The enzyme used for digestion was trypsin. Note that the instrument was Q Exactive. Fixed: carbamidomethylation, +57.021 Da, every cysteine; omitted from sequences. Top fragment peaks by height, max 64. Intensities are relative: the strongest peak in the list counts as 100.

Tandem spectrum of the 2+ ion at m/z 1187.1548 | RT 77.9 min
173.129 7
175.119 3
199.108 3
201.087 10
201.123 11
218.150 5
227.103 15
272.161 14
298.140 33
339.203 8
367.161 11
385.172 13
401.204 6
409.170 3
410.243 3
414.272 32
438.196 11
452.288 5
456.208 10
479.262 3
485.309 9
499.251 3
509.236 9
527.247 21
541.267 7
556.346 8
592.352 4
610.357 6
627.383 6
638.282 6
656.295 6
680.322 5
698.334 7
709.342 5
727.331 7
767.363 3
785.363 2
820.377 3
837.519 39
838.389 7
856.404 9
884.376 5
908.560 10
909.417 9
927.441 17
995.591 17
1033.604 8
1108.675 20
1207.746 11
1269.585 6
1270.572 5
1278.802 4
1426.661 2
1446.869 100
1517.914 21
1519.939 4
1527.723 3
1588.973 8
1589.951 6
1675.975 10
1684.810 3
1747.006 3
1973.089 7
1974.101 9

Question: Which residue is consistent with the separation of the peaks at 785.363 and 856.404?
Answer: The gap equals 71.041 and corresponds to alanine (A), which has a residue mass of 71.037.

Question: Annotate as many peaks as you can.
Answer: 1446.87 (y16) | 837.52 (y9) | 298.14 (int(AEP)) | 414.27 (y4) | 1517.91 (y17) | 527.25 (int(PEASAA)) | 1108.68 (y12) | 995.59 (y11) | 927.44 (b10) | 227.10 (int(EP)) | 272.16 (b3) | 385.17 (int(PEAS)) | 201.12 (b2) | 1207.75 (y13) | 1675.98 (y19) | 908.56 (y10) | 456.21 (int(PEASA)) | 201.09 (int(AE)) | 856.40 (b9) | 1974.10 (y22 13C) | 485.31 (y5) | 339.20 (int(PAAV)) | 556.35 (y6) | 1973.09 (y22) | 173.13 (a2) | 698.33 (b7) | 838.39 (b9-18) | 401.20 (b4) | 610.36 (y7-17) | 627.38 (y7) | 218.15 (y2) | 680.32 (b7-18) | 452.29 (int(PAAVI)) | 199.11 (int(EP-28)) | 1747.01 (y20) | 767.36 (b8-18) | 785.36 (b8)

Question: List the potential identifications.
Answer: SLAEPEASAAPAAVISAPIAAAPVAK (confidence 0.99)

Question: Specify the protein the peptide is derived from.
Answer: MJ0042 family finger-like domain protein (MXAN_5723, Q1D0G2), residues 63 to 88.

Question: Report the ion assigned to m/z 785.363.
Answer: The peak at m/z 785.363 belongs to b8, i.e. the first 8 residues (SLAEPEAS), charge 1+.